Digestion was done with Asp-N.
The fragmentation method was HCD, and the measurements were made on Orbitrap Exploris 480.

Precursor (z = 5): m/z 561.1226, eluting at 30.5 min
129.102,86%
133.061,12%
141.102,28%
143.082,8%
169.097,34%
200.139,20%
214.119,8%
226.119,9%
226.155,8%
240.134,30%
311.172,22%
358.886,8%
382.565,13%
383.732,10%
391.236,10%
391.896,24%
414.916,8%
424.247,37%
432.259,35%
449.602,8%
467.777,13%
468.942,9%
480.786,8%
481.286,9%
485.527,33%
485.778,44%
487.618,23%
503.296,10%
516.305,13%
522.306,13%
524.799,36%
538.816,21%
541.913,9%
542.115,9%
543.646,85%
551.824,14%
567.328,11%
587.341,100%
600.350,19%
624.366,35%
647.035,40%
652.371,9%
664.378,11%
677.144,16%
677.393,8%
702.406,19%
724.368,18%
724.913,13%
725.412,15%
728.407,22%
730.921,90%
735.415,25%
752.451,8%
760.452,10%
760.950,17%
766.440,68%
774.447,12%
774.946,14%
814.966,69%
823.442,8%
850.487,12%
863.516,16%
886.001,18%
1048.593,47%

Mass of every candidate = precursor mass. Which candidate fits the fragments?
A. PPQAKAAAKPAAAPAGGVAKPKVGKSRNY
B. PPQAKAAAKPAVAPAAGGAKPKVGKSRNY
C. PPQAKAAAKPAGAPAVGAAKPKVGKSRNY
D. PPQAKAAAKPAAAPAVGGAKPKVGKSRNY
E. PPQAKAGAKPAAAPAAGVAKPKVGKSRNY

A
The b and y ions that match come to 28 for A, 14 for B, 14 for C, 25 for D and 10 for E.

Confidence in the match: 99%
Fragment matches: internal PA-CO (141.102), internal AA (143.082), internal PA (169.097), internal AK (200.139), internal AAA (214.119), internal PQ (226.119), internal KP (226.155), internal PAA (240.134), internal PAAA (311.172), b(13)+++ (391.896), b(14)+++ (424.247), b(9)++ (432.259), y(12)+++ (449.602), b(10)++ (480.786), b(10)++ isotope (481.286), y(14)+++ (487.618), b(11)++ (516.305), b(5) (522.306), y(9)++ (524.799), y(16)+++ (543.646), b(12)++ (551.824), y(17)+++ (567.328), b(13)++ (587.341), y(11)++ (624.366), y(20)+++ (647.035), b(7) (664.378), y(13)++ (702.406), y(6) (724.368), b(17)++ (728.407), y(14)++ (730.921), b(8) (735.415), y(15)++ (766.440), y(16)++ (814.966), y(7) (823.442), y(17)++ (850.487), b(9) (863.516), y(18)++ (886.001), y(9) (1048.593)